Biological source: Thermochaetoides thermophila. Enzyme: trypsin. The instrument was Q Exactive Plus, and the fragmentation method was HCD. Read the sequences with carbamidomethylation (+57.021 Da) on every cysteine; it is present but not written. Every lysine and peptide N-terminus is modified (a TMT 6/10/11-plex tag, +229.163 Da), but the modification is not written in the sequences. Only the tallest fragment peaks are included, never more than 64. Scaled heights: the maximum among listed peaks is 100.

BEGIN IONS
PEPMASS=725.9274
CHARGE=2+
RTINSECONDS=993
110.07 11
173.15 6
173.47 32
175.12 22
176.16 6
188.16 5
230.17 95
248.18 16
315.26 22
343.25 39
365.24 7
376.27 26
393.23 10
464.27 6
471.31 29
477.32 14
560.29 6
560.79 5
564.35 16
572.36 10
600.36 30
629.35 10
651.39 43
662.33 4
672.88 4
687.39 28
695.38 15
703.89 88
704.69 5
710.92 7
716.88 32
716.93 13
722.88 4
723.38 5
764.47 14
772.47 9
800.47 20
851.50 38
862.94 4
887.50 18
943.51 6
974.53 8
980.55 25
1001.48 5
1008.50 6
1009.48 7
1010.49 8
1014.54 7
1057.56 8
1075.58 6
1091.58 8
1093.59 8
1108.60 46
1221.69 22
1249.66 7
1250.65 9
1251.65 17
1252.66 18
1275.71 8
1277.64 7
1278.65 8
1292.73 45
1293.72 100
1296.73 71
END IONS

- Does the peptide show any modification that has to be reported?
  The answer is no.

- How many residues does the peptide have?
  It contains 9 residues.

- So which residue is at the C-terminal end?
  Residue: lysine (K).

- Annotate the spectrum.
  376.27 y1 +K | 477.32 y2 +T | 564.35 y3 +S | 651.39 y4 +S | 764.47 y5 +I | 851.50 y6 +S | 980.55 y7 +E | 1108.60 y8 +Q | 343.25 b1 +L | 471.31 b2 +Q | 600.36 b3 +E | 687.39 b4 +S | 800.47 b5 +I | 887.50 b6 +S | 974.53 b7 +S | 1075.58 b8 +T | 1091.58 y8-NH3 | 1057.56 b8-H2O | 315.26 a1 | 572.36 a3 | 772.47 a5 | 230.17 whole tag

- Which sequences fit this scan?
  1) LQESISSTK - 0.99